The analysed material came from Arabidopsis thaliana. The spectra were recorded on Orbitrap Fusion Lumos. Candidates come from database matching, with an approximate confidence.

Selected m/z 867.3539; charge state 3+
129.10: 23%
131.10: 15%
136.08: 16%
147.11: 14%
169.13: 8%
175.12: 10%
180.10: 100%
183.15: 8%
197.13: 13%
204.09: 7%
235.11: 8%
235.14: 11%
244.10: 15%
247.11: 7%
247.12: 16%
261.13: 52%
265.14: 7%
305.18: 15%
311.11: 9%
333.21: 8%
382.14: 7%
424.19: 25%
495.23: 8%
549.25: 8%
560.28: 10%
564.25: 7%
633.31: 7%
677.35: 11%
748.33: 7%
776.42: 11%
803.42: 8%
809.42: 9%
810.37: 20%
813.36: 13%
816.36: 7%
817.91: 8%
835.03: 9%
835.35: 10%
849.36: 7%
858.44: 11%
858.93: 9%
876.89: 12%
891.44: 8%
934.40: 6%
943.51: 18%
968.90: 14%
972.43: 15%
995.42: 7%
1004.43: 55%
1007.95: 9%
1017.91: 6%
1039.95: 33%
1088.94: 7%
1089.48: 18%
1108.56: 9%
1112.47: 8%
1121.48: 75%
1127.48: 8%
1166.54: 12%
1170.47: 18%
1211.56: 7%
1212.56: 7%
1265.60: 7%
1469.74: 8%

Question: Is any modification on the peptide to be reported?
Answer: Yes, list oxidation on M2, phosphorylation on S6 and oxidation on M13.

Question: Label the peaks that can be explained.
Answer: 147.11 y(1); 305.18 y(3); 549.25 y(5); 677.35 y(6); 776.42 y(7); 891.44 y(8); 1166.54 y(10); 1265.60 y(11); 633.31 y(11)++; 876.89 y(15)++; 934.40 y(16)++; 1017.91 y(17)++; 1088.94 y(19)++; 1170.47 y(20)++; 261.13 b(2); 424.19 b(3); 495.23 b(4); 129.10 y(1)-H2O; 968.90 y(17)-H3PO4++; 1004.43 y(18)-H3PO4++; 1039.95 y(19)-H3PO4++; 1121.48 y(20)-H3PO4++; 197.13 b(2)-CH4SO; 235.11 int. YA; 247.11 int. VM[Oxidation]; 311.11 int. M[Oxidation]Y; 382.14 int. M[Oxidation]YA; 136.08 imm Y

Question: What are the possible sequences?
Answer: LM[Oxidation]YAAS[Phospho]DNEEDVM[Oxidation]QDVKEDSAK (almost certain)

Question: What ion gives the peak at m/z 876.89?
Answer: The peak at m/z 876.89 is y(15)++: the last 15 residues (NEEDVMQDVKEDSAK), charge 2+.

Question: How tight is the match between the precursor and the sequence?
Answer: With a calculated m/z of 867.3520, the error comes to +2.1 ppm.